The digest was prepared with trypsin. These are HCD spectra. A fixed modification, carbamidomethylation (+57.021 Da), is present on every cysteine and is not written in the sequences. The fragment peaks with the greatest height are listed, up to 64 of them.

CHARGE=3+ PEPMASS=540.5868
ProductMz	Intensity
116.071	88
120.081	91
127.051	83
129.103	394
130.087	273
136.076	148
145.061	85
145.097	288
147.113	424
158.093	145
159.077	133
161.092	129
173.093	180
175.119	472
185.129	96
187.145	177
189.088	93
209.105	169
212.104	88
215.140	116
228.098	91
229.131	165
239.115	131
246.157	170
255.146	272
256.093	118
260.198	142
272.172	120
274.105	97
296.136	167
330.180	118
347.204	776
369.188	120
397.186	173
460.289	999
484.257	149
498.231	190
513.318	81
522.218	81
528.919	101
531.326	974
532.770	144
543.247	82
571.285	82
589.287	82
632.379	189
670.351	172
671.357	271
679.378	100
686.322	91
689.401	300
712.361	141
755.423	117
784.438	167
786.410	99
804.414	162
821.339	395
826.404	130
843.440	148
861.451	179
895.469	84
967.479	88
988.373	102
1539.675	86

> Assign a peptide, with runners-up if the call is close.
TSAHTCTGDGTALTAR (0.99)

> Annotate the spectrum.
175.119 = y1+, 246.157 = y2+, 347.204 = y3+, 460.289 = y4+, 531.326 = y5+, 632.379 = y6+, 689.401 = y7+, 804.414 = y8+, 861.451 = y9+, 189.088 = b2+, 397.186 = b4+, 498.231 = b5+, 988.373 = b10+, 158.093 = y1-NH3+, 229.131 = y2-NH3+, 330.180 = y3-NH3+, 513.318 = y5-H2O+, 786.410 = y8-H2O+, 843.440 = y9-H2O+, 161.092 = a2+, 369.188 = a4+, 145.097 = TA-CO internal, 159.077 = SA internal, 173.093 = TA internal, 185.129 = AL internal, 187.145 = LT-CO internal, 209.105 = AH internal, 215.140 = LT internal, 239.115 = HT internal, 256.093 = TGD-H2O internal, 274.105 = TGD internal, 296.136 = SAH internal

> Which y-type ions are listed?
y1, y2, y3, y4, y5, y6, y7, y8 and y9.

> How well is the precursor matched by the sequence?
Calculation gives m/z 540.5863, hence an error of +1.0 ppm.

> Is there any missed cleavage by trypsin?
Missed cleavages: none.